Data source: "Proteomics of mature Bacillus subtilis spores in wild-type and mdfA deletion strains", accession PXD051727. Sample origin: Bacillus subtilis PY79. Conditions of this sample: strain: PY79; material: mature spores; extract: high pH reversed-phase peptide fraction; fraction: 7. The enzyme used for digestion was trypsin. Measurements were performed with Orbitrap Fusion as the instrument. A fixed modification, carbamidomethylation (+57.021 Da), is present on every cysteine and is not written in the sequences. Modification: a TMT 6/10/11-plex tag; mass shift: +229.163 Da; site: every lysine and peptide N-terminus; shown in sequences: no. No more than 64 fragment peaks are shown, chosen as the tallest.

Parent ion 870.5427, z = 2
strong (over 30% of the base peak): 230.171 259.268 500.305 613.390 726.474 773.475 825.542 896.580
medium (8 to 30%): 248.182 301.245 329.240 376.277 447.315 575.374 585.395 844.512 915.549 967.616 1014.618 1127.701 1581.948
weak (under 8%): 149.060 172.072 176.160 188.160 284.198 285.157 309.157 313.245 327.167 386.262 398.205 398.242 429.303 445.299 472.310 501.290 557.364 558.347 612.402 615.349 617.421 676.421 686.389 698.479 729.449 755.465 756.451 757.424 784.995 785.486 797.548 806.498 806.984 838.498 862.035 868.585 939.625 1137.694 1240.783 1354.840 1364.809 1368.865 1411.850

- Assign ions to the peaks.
  376.277 y1
447.315 y2
575.374 y3
676.421 y4
773.475 y5
844.512 y6
915.549 y7
1014.618 y8
1127.701 y9
1240.783 y10
1354.840 y11
1411.850 y12
329.240 b1
386.262 b2
500.305 b3
613.390 b4
726.474 b5
825.542 b6
896.580 b7
967.616 b8
1364.809 b12
429.303 y2-18
557.364 y3-18
558.347 y3-17
755.465 y5-18
756.451 y5-17
301.245 a1
472.310 a3
585.395 a4
698.479 a5
797.548 a6
868.585 a7
939.625 a8
862.035 precursor-17^2
172.072 int(GN)
284.198 int(IVA)
285.157 int(GNI)
309.157 int(PTQ-18)
327.167 int(PTQ)
398.205 int(APTQ)
398.242 int(GNII)
230.171 intact tag

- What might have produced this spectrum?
  VGNIIVAAPTQAK [0.99]

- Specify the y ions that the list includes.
  y1, y2, y3, y4, y5, y6, y7, y8, y9, y10, y11 and y12.

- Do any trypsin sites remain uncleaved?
  None.

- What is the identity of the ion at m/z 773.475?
  Ion: y5. m/z: 773.475. Corresponds to the last 5 residues (PTQAK), charge 1+.

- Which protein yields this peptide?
  Uncharacterized protein YqjE (yqjE, P54542), residues 168 to 180.